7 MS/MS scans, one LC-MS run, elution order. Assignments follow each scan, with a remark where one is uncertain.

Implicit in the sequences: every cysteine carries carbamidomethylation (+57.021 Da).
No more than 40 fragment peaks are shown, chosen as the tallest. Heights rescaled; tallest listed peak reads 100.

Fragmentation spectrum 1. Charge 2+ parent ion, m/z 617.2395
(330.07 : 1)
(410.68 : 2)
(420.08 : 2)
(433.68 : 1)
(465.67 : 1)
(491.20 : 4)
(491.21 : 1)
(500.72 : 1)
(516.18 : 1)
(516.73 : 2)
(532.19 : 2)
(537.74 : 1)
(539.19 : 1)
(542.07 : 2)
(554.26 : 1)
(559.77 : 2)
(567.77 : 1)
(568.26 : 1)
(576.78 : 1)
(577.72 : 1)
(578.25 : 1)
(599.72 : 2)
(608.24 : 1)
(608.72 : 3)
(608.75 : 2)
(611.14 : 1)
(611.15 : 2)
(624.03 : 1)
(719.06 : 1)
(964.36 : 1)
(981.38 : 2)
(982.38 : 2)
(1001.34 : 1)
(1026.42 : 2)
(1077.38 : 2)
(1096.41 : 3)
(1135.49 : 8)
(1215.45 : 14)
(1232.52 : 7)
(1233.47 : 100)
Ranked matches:
* HDDY[Phospho]YRER: 0.85
Ion assignments:
(330.07 : 1) [unknown]
(410.68 : 2) [unknown]
(420.08 : 2) [unknown]
(433.68 : 1) [y5²⁺]
(465.67 : 1) [unknown]
(491.20 : 4) [y6²⁺]
(491.21 : 1) [unknown]
(500.72 : 1) [unknown]
(516.18 : 1) [unknown]
(516.73 : 2) [unknown]
(532.19 : 2) [unknown]
(537.74 : 1) [unknown]
(539.19 : 1) [unknown]
(542.07 : 2) [unknown]
(554.26 : 1) [unknown]
(559.77 : 2) [unknown]
(567.77 : 1) [unknown]
(568.26 : 1) [unknown]
(576.78 : 1) [unknown]
(577.72 : 1) [unknown]
(578.25 : 1) [unknown]
(599.72 : 2) [unknown]
(608.24 : 1) [unknown]
(608.72 : 3) [unknown]
(608.75 : 2) [unknown]
(611.14 : 1) [unknown]
(611.15 : 2) [b4]
(624.03 : 1) [unknown]
(719.06 : 1) [unknown]
(964.36 : 1) [y6-NH3]
(981.38 : 2) [unknown]
(982.38 : 2) [unknown]
(1001.34 : 1) [unknown]
(1026.42 : 2) [unknown]
(1077.38 : 2) [unknown]
(1096.41 : 3) [y7]
(1135.49 : 8) [unknown]
(1215.45 : 14) [unknown]
(1232.52 : 7) [unknown]
(1233.47 : 100) [precursor]

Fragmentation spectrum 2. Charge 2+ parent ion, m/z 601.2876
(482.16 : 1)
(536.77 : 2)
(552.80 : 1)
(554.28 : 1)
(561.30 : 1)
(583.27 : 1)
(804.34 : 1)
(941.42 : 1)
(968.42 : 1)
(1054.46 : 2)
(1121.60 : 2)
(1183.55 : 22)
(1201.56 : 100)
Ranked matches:
* EIRPTY[Phospho]AGSK: 0.55
Ion assignments:
(482.16 : 1) [unknown]
(536.77 : 2) [y9²⁺]
(552.80 : 1) [unknown]
(554.28 : 1) [unknown]
(561.30 : 1) [unknown]
(583.27 : 1) [unknown]
(804.34 : 1) [unknown]
(941.42 : 1) [y8-H2O]
(968.42 : 1) [b8]
(1054.46 : 2) [unknown]
(1121.60 : 2) [unknown]
(1183.55 : 22) [unknown]
(1201.56 : 100) [precursor]

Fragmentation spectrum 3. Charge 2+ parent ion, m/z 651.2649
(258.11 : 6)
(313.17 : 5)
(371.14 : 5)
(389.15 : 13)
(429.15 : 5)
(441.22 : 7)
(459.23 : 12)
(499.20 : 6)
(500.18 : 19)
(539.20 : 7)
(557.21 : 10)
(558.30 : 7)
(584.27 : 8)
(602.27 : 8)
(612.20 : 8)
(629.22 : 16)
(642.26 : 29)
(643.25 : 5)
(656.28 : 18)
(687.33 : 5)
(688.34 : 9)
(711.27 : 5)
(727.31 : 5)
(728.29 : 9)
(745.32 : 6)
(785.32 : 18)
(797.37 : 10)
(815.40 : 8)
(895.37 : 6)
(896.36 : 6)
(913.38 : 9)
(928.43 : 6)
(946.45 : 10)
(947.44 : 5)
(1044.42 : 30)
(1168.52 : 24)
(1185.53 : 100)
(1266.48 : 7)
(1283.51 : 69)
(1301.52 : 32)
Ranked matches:
* QEMQEVQSS[Phospho]R: 0.75
* QEMQEVQS[Phospho]SR: 0.25
Ion assignments for the leading candidate:
(258.11 : 6) [b2]
(313.17 : 5) [unknown]
(371.14 : 5) [b3-H2O]
(389.15 : 13) [b3]
(429.15 : 5) [y3]
(441.22 : 7) [unknown]
(459.23 : 12) [y4-H3PO4]
(499.20 : 6) [b4-H2O]
(500.18 : 19) [b4-NH3]
(539.20 : 7) [y4-H2O]
(557.21 : 10) [y4]
(558.30 : 7) [y5-H3PO4]
(584.27 : 8) [unknown]
(602.27 : 8) [precursor-H3PO4²⁺]
(612.20 : 8) [unknown]
(629.22 : 16) [b5-NH3]
(642.26 : 29) [precursor-H2O²⁺]
(643.25 : 5) [unknown]
(656.28 : 18) [y5]
(687.33 : 5) [y6-H3PO4]
(688.34 : 9) [unknown]
(711.27 : 5) [unknown]
(727.31 : 5) [b6-H2O]
(728.29 : 9) [b6-NH3]
(745.32 : 6) [b6]
(785.32 : 18) [y6]
(797.37 : 10) [unknown]
(815.40 : 8) [y7-H3PO4]
(895.37 : 6) [y7-H2O]
(896.36 : 6) [y7-NH3]
(913.38 : 9) [y7]
(928.43 : 6) [unknown]
(946.45 : 10) [y8-H3PO4]
(947.44 : 5) [unknown]
(1044.42 : 30) [y8]
(1168.52 : 24) [unknown]
(1185.53 : 100) [unknown]
(1266.48 : 7) [unknown]
(1283.51 : 69) [unknown]
(1301.52 : 32) [precursor]

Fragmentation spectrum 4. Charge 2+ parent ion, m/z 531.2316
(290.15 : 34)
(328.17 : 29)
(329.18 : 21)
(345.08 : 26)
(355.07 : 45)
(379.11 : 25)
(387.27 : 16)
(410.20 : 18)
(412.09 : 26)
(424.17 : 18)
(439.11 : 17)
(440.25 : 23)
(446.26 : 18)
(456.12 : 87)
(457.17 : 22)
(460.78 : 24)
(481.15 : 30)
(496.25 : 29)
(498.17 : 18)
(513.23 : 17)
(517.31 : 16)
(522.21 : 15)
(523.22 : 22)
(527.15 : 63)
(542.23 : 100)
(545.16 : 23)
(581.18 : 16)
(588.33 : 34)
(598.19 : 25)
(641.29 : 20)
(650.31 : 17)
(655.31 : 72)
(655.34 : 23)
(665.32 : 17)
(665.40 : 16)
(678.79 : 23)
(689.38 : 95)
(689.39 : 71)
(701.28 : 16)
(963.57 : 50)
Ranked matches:
* EY[Phospho]TAAVEAK: 0.99
Ion assignments:
(290.15 : 34) [unknown]
(328.17 : 29) [unknown]
(329.18 : 21) [y3-H2O]
(345.08 : 26) [a2]
(355.07 : 45) [b2-H2O]
(379.11 : 25) [unknown]
(387.27 : 16) [unknown]
(410.20 : 18) [unknown]
(412.09 : 26) [unknown]
(424.17 : 18) [unknown]
(439.11 : 17) [unknown]
(440.25 : 23) [unknown]
(446.26 : 18) [y4]
(456.12 : 87) [b3-H2O]
(457.17 : 22) [unknown]
(460.78 : 24) [unknown]
(481.15 : 30) [unknown]
(496.25 : 29) [unknown]
(498.17 : 18) [unknown]
(513.23 : 17) [unknown]
(517.31 : 16) [y5]
(522.21 : 15) [unknown]
(523.22 : 22) [unknown]
(527.15 : 63) [b4-H2O]
(542.23 : 100) [unknown]
(545.16 : 23) [b4]
(581.18 : 16) [unknown]
(588.33 : 34) [y6]
(598.19 : 25) [b5-H2O]
(641.29 : 20) [unknown]
(650.31 : 17) [unknown]
(655.31 : 72) [unknown]
(655.34 : 23) [unknown]
(665.32 : 17) [unknown]
(665.40 : 16) [unknown]
(678.79 : 23) [unknown]
(689.38 : 95) [y7]
(689.39 : 71) [unknown]
(701.28 : 16) [unknown]
(963.57 : 50) [unknown]

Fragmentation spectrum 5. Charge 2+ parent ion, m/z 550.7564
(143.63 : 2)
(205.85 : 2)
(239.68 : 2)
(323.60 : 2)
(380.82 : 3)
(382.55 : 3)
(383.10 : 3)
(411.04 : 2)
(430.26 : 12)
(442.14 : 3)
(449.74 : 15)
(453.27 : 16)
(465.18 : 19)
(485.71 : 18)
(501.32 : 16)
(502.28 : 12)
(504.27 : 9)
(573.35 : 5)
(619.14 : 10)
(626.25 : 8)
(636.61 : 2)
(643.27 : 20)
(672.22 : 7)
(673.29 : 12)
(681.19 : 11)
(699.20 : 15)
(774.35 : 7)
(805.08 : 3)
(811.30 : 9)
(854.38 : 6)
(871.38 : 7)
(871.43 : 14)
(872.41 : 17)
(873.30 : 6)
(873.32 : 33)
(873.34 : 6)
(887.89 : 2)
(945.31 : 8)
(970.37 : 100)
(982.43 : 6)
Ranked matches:
* TQPTY[Phospho]PSVK: 0.90
Ion assignments:
(143.63 : 2) [unknown]
(205.85 : 2) [unknown]
(239.68 : 2) [unknown]
(323.60 : 2) [unknown]
(380.82 : 3) [unknown]
(382.55 : 3) [unknown]
(383.10 : 3) [unknown]
(411.04 : 2) [unknown]
(430.26 : 12) [y4]
(442.14 : 3) [unknown]
(449.74 : 15) [unknown]
(453.27 : 16) [unknown]
(465.18 : 19) [unknown]
(485.71 : 18) [unknown]
(501.32 : 16) [unknown]
(502.28 : 12) [unknown]
(504.27 : 9) [unknown]
(573.35 : 5) [unknown]
(619.14 : 10) [unknown]
(626.25 : 8) [unknown]
(636.61 : 2) [unknown]
(643.27 : 20) [unknown]
(672.22 : 7) [unknown]
(673.29 : 12) [y5]
(681.19 : 11) [unknown]
(699.20 : 15) [unknown]
(774.35 : 7) [y6]
(805.08 : 3) [unknown]
(811.30 : 9) [unknown]
(854.38 : 6) [y7-NH3]
(871.38 : 7) [y7]
(871.43 : 14) [unknown]
(872.41 : 17) [unknown]
(873.30 : 6) [unknown]
(873.32 : 33) [unknown]
(873.34 : 6) [unknown]
(887.89 : 2) [unknown]
(945.31 : 8) [unknown]
(970.37 : 100) [unknown]
(982.43 : 6) [y8-NH3]

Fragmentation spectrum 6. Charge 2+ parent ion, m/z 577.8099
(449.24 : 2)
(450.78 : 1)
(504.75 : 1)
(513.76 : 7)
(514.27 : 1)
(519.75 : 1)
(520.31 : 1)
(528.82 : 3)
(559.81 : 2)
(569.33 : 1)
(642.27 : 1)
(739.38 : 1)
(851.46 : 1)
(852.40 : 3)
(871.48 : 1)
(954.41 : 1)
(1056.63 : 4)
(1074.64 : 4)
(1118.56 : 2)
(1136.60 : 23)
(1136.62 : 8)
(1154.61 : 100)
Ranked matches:
* ERLY[Phospho]PLRK: 0.90
Ion assignments:
(449.24 : 2) [unknown]
(450.78 : 1) [unknown]
(504.75 : 1) [b7²⁺]
(513.76 : 7) [unknown]
(514.27 : 1) [unknown]
(519.75 : 1) [unknown]
(520.31 : 1) [unknown]
(528.82 : 3) [precursor-H3PO4²⁺]
(559.81 : 2) [unknown]
(569.33 : 1) [unknown]
(642.27 : 1) [b4]
(739.38 : 1) [unknown]
(851.46 : 1) [unknown]
(852.40 : 3) [b6]
(871.48 : 1) [unknown]
(954.41 : 1) [unknown]
(1056.63 : 4) [unknown]
(1074.64 : 4) [unknown]
(1118.56 : 2) [unknown]
(1136.60 : 23) [unknown]
(1136.62 : 8) [unknown]
(1154.61 : 100) [precursor]

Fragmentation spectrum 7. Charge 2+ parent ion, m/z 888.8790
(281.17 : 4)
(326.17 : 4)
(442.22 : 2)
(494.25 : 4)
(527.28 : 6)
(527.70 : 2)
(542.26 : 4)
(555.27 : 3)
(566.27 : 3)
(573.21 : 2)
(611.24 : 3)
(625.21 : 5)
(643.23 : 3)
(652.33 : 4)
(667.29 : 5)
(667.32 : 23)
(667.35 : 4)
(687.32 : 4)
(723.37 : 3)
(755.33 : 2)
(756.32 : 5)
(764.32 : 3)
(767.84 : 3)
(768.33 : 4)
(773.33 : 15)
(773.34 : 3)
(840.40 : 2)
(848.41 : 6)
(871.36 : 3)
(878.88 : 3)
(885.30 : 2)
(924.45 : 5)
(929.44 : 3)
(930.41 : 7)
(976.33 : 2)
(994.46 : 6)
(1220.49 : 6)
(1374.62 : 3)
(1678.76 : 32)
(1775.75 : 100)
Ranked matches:
* [Acetyl]-AENSES[Phospho]LGTVPEHER: 0.65
* [Acetyl]-AENSESLGT[Phospho]VPEHER: 0.25
Ion assignments for the leading candidate:
(281.17 : 4) [unknown]
(326.17 : 4) [unknown]
(442.22 : 2) [unknown]
(494.25 : 4) [unknown]
(527.28 : 6) [unknown]
(527.70 : 2) [unknown]
(542.26 : 4) [unknown]
(555.27 : 3) [unknown]
(566.27 : 3) [unknown]
(573.21 : 2) [b5]
(611.24 : 3) [unknown]
(625.21 : 5) [unknown]
(643.23 : 3) [unknown]
(652.33 : 4) [unknown]
(667.29 : 5) [y11²⁺]
(667.32 : 23) [y5]
(667.35 : 4) [unknown]
(687.32 : 4) [unknown]
(723.37 : 3) [unknown]
(755.33 : 2) [b7-H3PO4]
(756.32 : 5) [unknown]
(764.32 : 3) [unknown]
(767.84 : 3) [y13²⁺]
(768.33 : 4) [y13²⁺+i]
(773.33 : 15) [unknown]
(773.34 : 3) [unknown]
(840.40 : 2) [unknown]
(848.41 : 6) [unknown]
(871.36 : 3) [unknown]
(878.88 : 3) [unknown]
(885.30 : 2) [unknown]
(924.45 : 5) [y8]
(929.44 : 3) [unknown]
(930.41 : 7) [unknown]
(976.33 : 2) [unknown]
(994.46 : 6) [unknown]
(1220.49 : 6) [unknown]
(1374.62 : 3) [unknown]
(1678.76 : 32) [unknown]
(1775.75 : 100) [unknown]

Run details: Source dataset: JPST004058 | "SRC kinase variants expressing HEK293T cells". The sample was taken from Homo sapiens. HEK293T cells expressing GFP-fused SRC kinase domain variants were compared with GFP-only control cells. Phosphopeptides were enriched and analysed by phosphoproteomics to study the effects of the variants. The digest was prepared with trypsin.